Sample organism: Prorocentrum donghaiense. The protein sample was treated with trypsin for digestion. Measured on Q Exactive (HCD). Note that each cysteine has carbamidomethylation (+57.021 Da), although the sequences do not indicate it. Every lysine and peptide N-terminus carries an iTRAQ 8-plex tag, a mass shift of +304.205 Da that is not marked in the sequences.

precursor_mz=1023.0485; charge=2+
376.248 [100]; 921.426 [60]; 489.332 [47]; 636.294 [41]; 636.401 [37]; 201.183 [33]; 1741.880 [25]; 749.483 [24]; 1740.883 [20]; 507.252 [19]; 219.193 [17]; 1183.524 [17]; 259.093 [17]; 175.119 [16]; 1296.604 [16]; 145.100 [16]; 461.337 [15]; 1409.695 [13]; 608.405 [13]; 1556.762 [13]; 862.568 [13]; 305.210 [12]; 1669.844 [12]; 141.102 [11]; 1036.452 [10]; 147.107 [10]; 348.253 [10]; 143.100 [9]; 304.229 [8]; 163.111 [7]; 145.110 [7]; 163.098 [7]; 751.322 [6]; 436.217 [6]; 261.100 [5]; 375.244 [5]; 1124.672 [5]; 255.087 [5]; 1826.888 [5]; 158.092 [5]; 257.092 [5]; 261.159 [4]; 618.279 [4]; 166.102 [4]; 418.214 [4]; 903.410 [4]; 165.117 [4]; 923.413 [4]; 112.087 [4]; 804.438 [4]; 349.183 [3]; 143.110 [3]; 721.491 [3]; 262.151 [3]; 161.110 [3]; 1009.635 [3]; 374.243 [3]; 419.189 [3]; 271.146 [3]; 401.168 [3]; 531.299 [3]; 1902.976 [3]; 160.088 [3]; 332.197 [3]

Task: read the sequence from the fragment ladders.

The precursor at m/z 1023.0485 with charge 2+ has a neutral mass of 2044.082 Da.

Series: y; read from: C-terminus; start: water plus a proton (19.018):
y1 175.119: +156.101 = R
y2 262.151: +87.032 = S
y3 349.183: +87.032 = S
y4 436.217: +87.034 = S
y5 507.252: +71.035 = A
y6 636.294: +129.042 = E
y7 751.322: +115.028 = D
y9 921.426: +170.104 = a gap (could be A + V, or G + L/I, in either order)
y10 1036.452: +115.026 = D
y11 1183.524: +147.072 = F
y12 1296.604: +113.080 = L/I
y13 1409.695: +113.091 = L/I
y14 1556.762: +147.067 = F
y15 1669.844: +113.082 = L/I
Subtracting the last y ion from MH+: 375.25 = A with the terminal +304.21

Beginning at a proton (1.007), read the b ions from the N-terminus:
b1 376.248: +375.241 = A with the terminal +304.21
b2 489.332: +113.084 = L/I
b3 636.401: +147.069 = F
b4 749.483: +113.082 = L/I
b5 862.568: +113.085 = L/I
b6 1009.635: +147.067 = F
b7 1124.672: +115.037 = D

Result: ALFLLFD<170.104>DEASSSR, incomplete where a mass is shown. L = Leu or Ile.

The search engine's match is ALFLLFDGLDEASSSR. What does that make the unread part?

170.104 = GL (calculated 170.106)
Whole peptide: calculated 2044.078 Da, measured 2044.082.

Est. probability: 99%
Fragment ions: 112.087: imm. R-NH3; 158.092: y_1-NH3; 175.119: y_1; 261.159: int. LF; 262.151: y_2; 305.210: tag ion; 348.253: a_1; 349.183: y_3; 374.243: int. LFL; 376.248: b_1; 401.168: int. DGLD; 419.189: y_4-NH3; 436.217: y_4; 461.337: a_2; 489.332: b_2; 507.252: y_5; 608.405: a_3; 618.279: y_6-H2O; 636.294: y_6; 636.401: b_3; 721.491: a_4; 749.483: b_4; 751.322: y_7; 862.568: b_5; 903.410: y_9-H2O; 921.426: y_9; 1009.635: b_6; 1036.452: y_10; 1124.672: b_7; 1183.524: y_11; 1296.604: y_12; 1409.695: y_13; 1556.762: y_14; 1669.844: y_15